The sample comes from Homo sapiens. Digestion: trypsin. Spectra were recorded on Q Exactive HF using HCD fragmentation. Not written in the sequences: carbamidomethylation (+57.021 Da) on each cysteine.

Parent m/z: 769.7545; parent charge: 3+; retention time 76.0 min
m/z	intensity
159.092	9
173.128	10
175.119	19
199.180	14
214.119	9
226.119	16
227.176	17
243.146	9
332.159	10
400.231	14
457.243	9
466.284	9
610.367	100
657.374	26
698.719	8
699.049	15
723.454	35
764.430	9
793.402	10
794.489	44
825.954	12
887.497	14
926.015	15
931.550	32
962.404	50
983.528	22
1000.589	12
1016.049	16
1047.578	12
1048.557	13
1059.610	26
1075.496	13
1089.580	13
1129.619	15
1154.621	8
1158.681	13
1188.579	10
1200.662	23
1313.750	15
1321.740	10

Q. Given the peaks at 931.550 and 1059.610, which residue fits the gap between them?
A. The peaks are 128.060 apart, matching glutamine (Q) with residue mass 128.059.

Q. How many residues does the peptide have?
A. Residues: 20.

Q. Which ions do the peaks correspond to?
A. y1 (175.119) | y3 (400.231) | y5 (610.367) | y6 (723.454) | y7 (794.489) | y8 (931.550) | y8(2+) (466.284) | y9 (1059.610) | y10 (1158.681) | y11 (1321.740) | y14(2+) (825.954) | y16(2+) (926.015) | y17(2+) (983.528) | y18(2+) (1047.578) | y18(3+) (698.719) | b2 (214.119) | b4 (457.243) | int PQ (226.119) | int NK (243.146) | y18(3+) isotope (699.049)

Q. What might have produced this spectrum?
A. VNKDSLTDLYVQHAIPLPQR (confidence 99%)